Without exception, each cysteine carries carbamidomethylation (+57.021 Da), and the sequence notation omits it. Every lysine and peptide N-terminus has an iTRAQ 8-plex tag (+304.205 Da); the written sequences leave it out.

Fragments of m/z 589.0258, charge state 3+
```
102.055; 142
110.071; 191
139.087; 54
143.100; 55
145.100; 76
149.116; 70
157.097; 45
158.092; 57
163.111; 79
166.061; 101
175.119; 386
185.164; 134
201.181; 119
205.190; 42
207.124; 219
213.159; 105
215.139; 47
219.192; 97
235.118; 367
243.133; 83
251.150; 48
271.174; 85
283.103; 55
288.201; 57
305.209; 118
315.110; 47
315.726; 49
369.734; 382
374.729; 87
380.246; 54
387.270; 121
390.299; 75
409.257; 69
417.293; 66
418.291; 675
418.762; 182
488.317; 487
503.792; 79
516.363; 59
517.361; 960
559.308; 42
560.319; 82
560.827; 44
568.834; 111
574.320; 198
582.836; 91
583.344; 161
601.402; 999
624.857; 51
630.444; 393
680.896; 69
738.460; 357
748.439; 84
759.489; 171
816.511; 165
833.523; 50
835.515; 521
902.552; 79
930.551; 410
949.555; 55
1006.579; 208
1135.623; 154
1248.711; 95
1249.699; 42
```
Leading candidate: LVIEGNPHLTVLR
Certainty: 99%
Chemical formula: C73[13C]7H137N22[15N]O21 | Theoretical neutral mass: 1764.0565 Da | Matched intensity: 83% | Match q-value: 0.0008 | Residues the ladder does not order: none
Peak assignments: 102.055 Imm-E, 110.071 Imm-H, 158.092 y1-NH3, 175.119 y1, 185.164 int VI-CO, 207.124 int PH-CO, 213.159 int VI, 215.139 int LT, 235.118 int PH, 243.133 int IE, 251.150 int HL, 271.174 y2-NH3, 288.201 y2, 305.209 intact tag, 369.734 y6++, 387.270 y3, 390.299 a1, 409.257 y7-H2O++, 418.291 b1, 488.317 y4, 503.792 y9++, 517.361 b2, 559.308 y10-H2O++, 574.320 b8-NH3++, 582.836 b8++, 583.344 parent-NH3+++, 601.402 y5, 624.857 y11++, 630.444 b3, 680.896 b10-H2O++, 738.460 y6, 759.489 b4, 816.511 b5, 835.515 y7, 930.551 b6, 949.555 y8, 1006.579 y9, 1135.623 y10, 1248.711 y11

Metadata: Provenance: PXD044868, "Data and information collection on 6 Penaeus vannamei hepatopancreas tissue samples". The sample material stems from Penaeus vannamei. Recorded for this sample: material: hepatopancreas; treatment: white spot syndrome virus infection; time: 12 h post infection. The peptides result from digestion with trypsin. What were the spectra measured on? Q Exactive HF.